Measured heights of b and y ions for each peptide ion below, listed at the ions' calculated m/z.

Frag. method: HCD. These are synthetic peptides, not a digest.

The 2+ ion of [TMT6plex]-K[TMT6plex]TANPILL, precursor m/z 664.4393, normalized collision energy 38
245.19	4	y2
437.28	100	b4(2+)
455.32	1	y4
485.81	55	b5(2+)
542.35	43	b6(2+)
587.43	2	b1
598.89	10	b7(2+)
688.48	1	b2
759.51	2	b3
873.56	14	b4
1083.69	1	b6

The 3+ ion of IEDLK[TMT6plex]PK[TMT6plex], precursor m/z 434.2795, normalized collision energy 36
237.17	5	y2(2+)
243.13	14	b2
358.16	14	b3
376.28	25	y1
415.80	18	y3(2+)
472.34	33	y4(2+)
473.33	100	y2
529.85	37	y5(2+)
594.37	29	y6(2+)

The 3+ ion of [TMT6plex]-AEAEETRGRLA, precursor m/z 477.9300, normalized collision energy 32
203.14	4	y2
286.68	1	y5(2+)
301.21	5	b1
337.21	100	y6(2+)
401.73	22	y7(2+)
416.26	15	y4
430.25	26	b2
466.25	4	y8(2+)
501.29	28	b3
501.77	11	y9(2+)
508.76	3	b7(2+)
537.27	2	b8(2+)
566.29	3	y10(2+)
630.33	33	b4
759.37	28	b5

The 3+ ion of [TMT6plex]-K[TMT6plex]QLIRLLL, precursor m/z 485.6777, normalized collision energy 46
132.10	12	y1
245.19	9	y2
294.22	22	b1(2+)
358.25	92	b2(2+)
414.79	100	b3(2+)
434.80	2	y7(2+)
471.33	40	b4(2+)
514.37	13	y4
587.43	6	b1
627.46	7	y5
715.49	4	b2
740.54	5	y6
828.57	3	b3
868.60	7	y7
941.65	2	b4